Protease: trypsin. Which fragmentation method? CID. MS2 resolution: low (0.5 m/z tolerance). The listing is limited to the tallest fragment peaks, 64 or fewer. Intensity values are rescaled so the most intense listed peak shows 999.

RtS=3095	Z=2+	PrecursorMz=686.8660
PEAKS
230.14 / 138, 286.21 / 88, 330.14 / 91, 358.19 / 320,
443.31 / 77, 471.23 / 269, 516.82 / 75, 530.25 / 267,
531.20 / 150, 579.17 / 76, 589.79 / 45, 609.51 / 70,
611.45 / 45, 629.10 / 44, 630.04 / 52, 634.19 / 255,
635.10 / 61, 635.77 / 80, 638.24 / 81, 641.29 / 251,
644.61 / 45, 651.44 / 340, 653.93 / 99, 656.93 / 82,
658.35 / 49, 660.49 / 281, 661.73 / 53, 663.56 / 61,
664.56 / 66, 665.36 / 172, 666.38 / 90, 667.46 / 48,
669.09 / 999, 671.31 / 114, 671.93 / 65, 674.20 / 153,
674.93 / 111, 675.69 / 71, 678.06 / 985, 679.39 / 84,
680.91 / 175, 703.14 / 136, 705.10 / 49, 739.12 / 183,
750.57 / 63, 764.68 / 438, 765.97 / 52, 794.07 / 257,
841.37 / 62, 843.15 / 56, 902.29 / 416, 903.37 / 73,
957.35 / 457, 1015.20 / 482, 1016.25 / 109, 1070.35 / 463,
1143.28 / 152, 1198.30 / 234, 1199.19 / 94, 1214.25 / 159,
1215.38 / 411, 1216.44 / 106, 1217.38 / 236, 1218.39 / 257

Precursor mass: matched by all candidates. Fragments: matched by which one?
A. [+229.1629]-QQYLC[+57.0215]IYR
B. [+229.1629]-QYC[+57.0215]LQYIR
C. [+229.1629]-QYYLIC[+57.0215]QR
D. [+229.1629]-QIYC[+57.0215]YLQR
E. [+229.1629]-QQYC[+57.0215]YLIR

[+229.1629]-QIYC[+57.0215]YLQR, candidate D. The b and y ion matches total 4 for A, 6 for B, 4 for C, 11 for D and 3 for E.

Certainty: 0.99
Labelled peaks: 330.14 [a1+]; 358.19 [b1+]; 471.23 [b2+]; 579.17 [y4+]; 634.19 [b3+]; 635.10 [b3+ isotope]; 678.06 [precursor-H2O++]; 739.12 [y5+]; 794.07 [b4+]; 902.29 [y6+]; 903.37 [y6+ isotope]; 957.35 [b5+]; 1015.20 [y7+]; 1016.25 [y7+ isotope]; 1070.35 [b6+]; 1198.30 [b7+]; 1199.19 [b7+ isotope]